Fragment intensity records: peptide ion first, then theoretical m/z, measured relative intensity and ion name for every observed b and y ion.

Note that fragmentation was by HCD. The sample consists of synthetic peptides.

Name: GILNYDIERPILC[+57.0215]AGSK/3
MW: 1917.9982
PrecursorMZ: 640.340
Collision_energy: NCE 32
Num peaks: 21
147.1128 8 y1
171.1128 22 b2
234.1448 9 y2
284.1969 7 b3
291.1663 10 y3
362.2034 9 y4
398.2398 1 b4
501.2817 6 y9^2+
522.2341 12 y5
565.8030 10 y10^2+
622.3450 32 y11^2+
635.3181 7 y6
679.8585 40 y12^2+
748.4022 1 y7
761.3901 66 y13^2+
818.4116 100 y14^2+
845.4550 13 y8
874.9536 84 y15^2+
1130.5986 2 y10
1243.6827 1 y11
1358.7097 1 y12

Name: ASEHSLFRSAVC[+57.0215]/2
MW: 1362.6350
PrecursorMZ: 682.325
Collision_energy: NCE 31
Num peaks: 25
159.0764 5 b2
179.0485 64 y1
278.1169 16 y2
425.1779 29 b4
436.1860 1 y4
464.7354 5 b8^2+
508.2514 12 b9^2+
512.2100 19 b5
538.7689 64 y9^2+
543.7700 56 b10^2+
592.2872 15 y5
593.3042 56 b11^2+
603.2902 8 y10^2+
625.2940 7 b6
646.8062 14 y11^2+
739.3556 35 y6
772.3624 4 b7
852.4396 44 y7
928.4636 4 b8
939.4717 100 y8
1015.4955 2 b9
1076.5305 19 y9
1086.5327 16 b10
1185.6011 27 b11
1205.5731 2 y10

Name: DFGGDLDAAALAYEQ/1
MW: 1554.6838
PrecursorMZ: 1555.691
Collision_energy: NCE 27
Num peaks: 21
147.0764 5 y1
276.1190 6 y2
377.1456 3 b4
439.1823 10 y3
492.1725 7 b5
510.2195 5 y4
605.2566 22 b6
623.3035 12 y5
694.3406 17 y6
720.2835 16 b7
765.3777 10 y7
791.3206 26 b8
836.4149 4 y8
862.3577 59 b9
933.3948 100 b10
951.4418 3 y9
1046.4789 81 b11
1117.5160 72 b12
1280.5793 24 b13
1293.5957 4 y13
1409.6219 9 b14

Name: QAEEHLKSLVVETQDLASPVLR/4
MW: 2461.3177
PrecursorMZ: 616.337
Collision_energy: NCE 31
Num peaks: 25
175.1190 13 y1
200.1030 5 b2
242.6657 19 y4^2+
286.1818 28 y5^2+
288.2030 7 y2
387.2714 8 y3
484.3242 62 y4
568.3090 14 b10^2+
569.9565 4 b15^3+
571.3562 76 y5
617.8431 8 b11^2+
631.3302 4 b17^3+
642.3933 100 y6
660.3409 7 b18^3+
682.3644 20 b12^2+
708.3311 4 b6
732.8883 7 b13^2+
755.4774 20 y7
763.4092 6 b21^3+
836.4261 6 b7
854.4310 51 b15^2+
870.5043 35 y8
998.5629 5 y9
1135.6106 5 b10
1234.6790 4 b11

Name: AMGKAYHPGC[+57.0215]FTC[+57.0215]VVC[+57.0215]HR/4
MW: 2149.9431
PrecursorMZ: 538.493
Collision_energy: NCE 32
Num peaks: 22
175.1190 36 y1
203.0849 6 b2
286.1421 8 y4^2+
286.1427 8 b8^3+
312.1779 7 y2
380.1840 5 b7^2+
388.2013 4 b4
464.8705 20 y11^3+
472.2085 91 y3
537.2364 17 b10^2+
571.2769 100 y4
610.7706 7 b11^2+
622.3018 5 b6
648.2758 9 y10^2+
650.2958 18 y16^3+
661.2944 19 b12^2+
670.3453 44 y5
696.8021 33 y11^2+
741.3098 24 b13^2+
759.3607 23 b7
830.3760 30 y6
931.4236 9 y7

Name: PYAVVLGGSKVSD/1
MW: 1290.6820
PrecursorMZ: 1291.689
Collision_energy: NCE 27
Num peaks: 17
332.1605 16 b3
431.2289 37 b4
448.2402 8 y4
530.2973 38 b5
535.2722 7 y5
592.2937 6 y6
643.3813 33 b6
649.3151 42 y7
700.4028 15 b7
762.3992 47 y8
844.4564 21 b9
861.4677 29 y9
960.5360 12 y10
972.5513 50 b10
1031.5731 17 y11
1071.6198 100 b11
1158.6517 34 b12

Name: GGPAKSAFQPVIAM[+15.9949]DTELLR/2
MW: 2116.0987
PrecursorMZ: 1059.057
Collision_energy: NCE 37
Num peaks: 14
175.1190 43 y1
212.1030 100 b3
283.1401 78 b4
401.2871 28 y3
411.2350 16 b5
498.2671 42 b6
530.3297 17 y4
569.3042 23 b7
631.3774 89 y5
716.3726 14 b8
746.4043 15 y6
844.4312 31 b9
964.4768 13 y8
1273.6820 44 y11

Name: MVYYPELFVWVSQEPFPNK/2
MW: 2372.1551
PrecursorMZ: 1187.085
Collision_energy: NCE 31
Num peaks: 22
231.1162 94 b2
261.1557 6 y2
358.2085 70 y3
394.1795 100 b3
505.2769 3 y4
557.2429 8 b4
602.3297 72 y5
731.3723 12 y6
783.3382 2 b6
859.4308 8 y7
860.4407 2 y14^2+
896.4222 3 b7
946.4629 54 y8
990.4987 3 y16^2+
1043.4907 3 b8
1045.5312 34 y9
1142.5591 2 b9
1231.6106 56 y10
1330.6790 28 y11
1477.7474 20 y12
1590.8315 6 y13
1816.9269 20 y15

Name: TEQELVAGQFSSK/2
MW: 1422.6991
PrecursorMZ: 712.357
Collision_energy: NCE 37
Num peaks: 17
147.1128 11 y1
231.0975 41 b2
234.1448 19 y2
321.1768 43 y3
359.1561 30 b3
468.2453 50 y4
488.1987 25 b4
596.3038 8 y5
597.3117 1 y11^2+
601.2828 7 b5
653.3253 63 y6
700.3512 1 b6
724.3624 100 y7
823.4308 56 y8
936.5149 30 y9
1065.5575 16 y10
1193.6161 4 y11

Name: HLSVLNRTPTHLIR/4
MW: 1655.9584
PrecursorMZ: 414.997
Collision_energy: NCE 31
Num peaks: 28
175.1190 40 y1
251.1503 64 b2
269.6766 31 y4^2+
288.2030 42 y2
338.1823 11 b3
368.7269 2 y6^2+
401.2871 100 y3
407.5789 4 y10^3+
410.7430 21 b7^2+
419.5668 5 b11^3+
437.2507 20 b4
440.6017 1 y11^3+
461.2669 21 b8^2+
469.6124 7 y12^3+
497.3012 2 y8^2+
507.3071 6 y13^3+
509.7932 3 b9^2+
538.3460 31 y4
550.3348 2 b5
554.3227 28 y9^2+
560.3171 32 b10^2+
610.8647 67 y10^2+
628.8466 2 b11^2+
639.3937 9 y5
660.3989 23 y11^2+
703.9150 51 y12^2+
736.4464 13 y6
837.4941 4 y7

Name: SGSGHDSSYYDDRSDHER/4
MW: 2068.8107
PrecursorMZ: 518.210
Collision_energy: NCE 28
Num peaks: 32
145.0608 16 b2
175.1190 4 y1
213.5902 2 b5^2+
221.1139 1 y3^2+
267.1317 2 y6^3+
271.1037 2 b6^2+
304.1616 1 y2
305.4740 3 y7^3+
314.6197 1 b7^2+
398.1708 21 y9^3+
400.1939 6 y6^2+
426.1732 9 b5
439.6674 2 b9^2+
441.2205 9 y3
452.5252 11 y10^3+
457.7074 36 y7^2+
481.5359 2 y11^3+
515.2208 45 y8^2+
541.2001 2 b6
578.7125 2 b11^2+
594.5752 13 y14^3+
596.7525 84 y9^2+
613.5823 12 y15^3+
628.2321 3 b7
642.5930 100 y16^3+
661.6002 85 y17^3+
678.2842 24 y10^2+
715.2642 14 b8
721.8002 10 y11^2+
765.3162 8 y12^2+
822.8297 8 y13^2+
878.3275 8 b9

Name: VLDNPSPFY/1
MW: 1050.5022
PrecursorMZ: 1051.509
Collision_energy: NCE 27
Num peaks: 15
182.0812 1 y1
213.1598 8 b2
328.1867 6 b3
329.1496 8 y2
426.2024 100 y3
442.2296 33 b4
513.2344 11 y4
539.2824 11 b5
610.2871 70 y5
626.3144 41 b6
723.3672 2 b7
724.3301 7 y6
839.3570 2 y7
870.4356 8 b8
952.4411 1 y8

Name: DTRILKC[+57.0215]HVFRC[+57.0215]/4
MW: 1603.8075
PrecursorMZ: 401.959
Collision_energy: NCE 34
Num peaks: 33
179.0485 11 y1
187.0951 4 b3^2+
217.0819 3 b2
241.6126 1 y3^2+
243.6372 1 b4^2+
291.1469 9 y4^2+
335.1496 17 y2
342.1834 3 b8^3+
359.6763 24 y5^2+
373.1830 45 b3
373.8565 2 y8^3+
375.2062 1 b9^3+
411.5512 1 y9^3+
424.2290 3 b10^3+
439.6916 29 y6^2+
463.5849 14 y10^3+
476.2627 1 b11^3+
482.2180 100 y3
486.2671 22 b4
497.2675 27 y11^3+
503.7391 27 y7^2+
512.7715 34 b8^2+
560.2811 8 y8^2+
562.3057 1 b9^2+
581.2864 31 y4
599.3511 3 b5
616.8232 1 y9^2+
635.8399 1 b10^2+
718.3453 15 y5
727.4461 1 b6
878.3760 9 y6
887.4767 1 b7
1006.4709 1 y7